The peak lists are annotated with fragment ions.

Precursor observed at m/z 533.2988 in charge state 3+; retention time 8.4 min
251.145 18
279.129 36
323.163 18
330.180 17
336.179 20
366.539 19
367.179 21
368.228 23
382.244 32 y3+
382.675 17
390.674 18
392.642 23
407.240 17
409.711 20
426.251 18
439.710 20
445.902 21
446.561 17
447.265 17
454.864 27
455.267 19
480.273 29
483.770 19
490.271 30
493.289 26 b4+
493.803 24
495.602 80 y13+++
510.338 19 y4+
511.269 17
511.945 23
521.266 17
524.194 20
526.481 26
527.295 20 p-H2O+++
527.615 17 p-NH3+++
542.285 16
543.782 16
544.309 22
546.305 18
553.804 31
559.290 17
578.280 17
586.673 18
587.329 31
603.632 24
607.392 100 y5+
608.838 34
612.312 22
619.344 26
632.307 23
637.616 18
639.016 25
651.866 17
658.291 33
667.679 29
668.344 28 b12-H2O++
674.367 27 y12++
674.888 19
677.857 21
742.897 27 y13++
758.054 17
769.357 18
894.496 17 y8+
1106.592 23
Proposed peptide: IHKNPNASEPKHLL (99%)
Formula: C71H116N22O20 | Theoretical neutral mass: 1596.8736 Da | Error: +0.6 ppm | Explained intensity: 26% | Cleavages seen: 7 of 13 | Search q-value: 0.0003 | Source protein: Sodium/potassium-transporting ATPase subunit alpha-1 (Atp1a1, Q8VDN2) | Organism: Mus musculus | Measured neutral mass: 1596.875 Da | Residues whose order the peaks leave open: K3-N4, P5-N6, A7-E9, H12-L14

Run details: The sample was sourced from Mus musculus. Sample details: material: kidney; extract: endogenous peptide extract. Measurement was carried out with no protease digestion. The data come from timsTOF HT.